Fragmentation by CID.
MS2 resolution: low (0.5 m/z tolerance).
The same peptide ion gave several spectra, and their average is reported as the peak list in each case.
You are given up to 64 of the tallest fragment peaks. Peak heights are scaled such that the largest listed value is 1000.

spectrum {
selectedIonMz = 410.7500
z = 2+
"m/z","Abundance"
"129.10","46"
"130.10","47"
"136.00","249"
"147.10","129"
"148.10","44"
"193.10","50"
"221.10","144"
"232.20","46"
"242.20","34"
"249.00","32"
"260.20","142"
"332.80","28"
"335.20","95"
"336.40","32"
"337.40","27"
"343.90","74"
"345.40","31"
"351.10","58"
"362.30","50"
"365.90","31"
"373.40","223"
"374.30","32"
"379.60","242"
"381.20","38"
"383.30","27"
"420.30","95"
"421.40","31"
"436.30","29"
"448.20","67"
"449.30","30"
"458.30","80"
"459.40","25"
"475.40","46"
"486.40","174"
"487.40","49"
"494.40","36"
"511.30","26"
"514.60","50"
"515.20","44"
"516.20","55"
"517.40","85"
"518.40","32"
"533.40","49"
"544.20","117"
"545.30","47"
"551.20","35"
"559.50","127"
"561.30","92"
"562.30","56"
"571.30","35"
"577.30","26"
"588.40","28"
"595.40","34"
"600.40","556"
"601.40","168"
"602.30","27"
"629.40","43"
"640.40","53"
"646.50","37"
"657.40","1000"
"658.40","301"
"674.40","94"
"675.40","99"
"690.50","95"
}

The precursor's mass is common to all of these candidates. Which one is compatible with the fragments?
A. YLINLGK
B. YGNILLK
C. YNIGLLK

The answer is B. A count of matched b and y ions gives 4 for A, 11 for B and 7 for C.

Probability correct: 0.99
What each peak is: 147.10 is y1, 260.20 is y2, 373.40 is y3, 486.40 is y4, 600.40 is y5, 657.40 is y6, 221.10 is b2, 335.20 is b3, 448.20 is b4, 561.30 is b5, 674.40 is b6, 129.10 is y1-H2O, 130.10 is y1-NH3, 242.20 is y2-H2O, 640.40 is y6-NH3, 544.20 is b5-NH3, 193.10 is a2, 374.30 is y3 iso1, 487.40 is y4 iso1, 545.30 is b5-NH3 iso1, 601.40 is y5 iso1, 658.40 is y6 iso1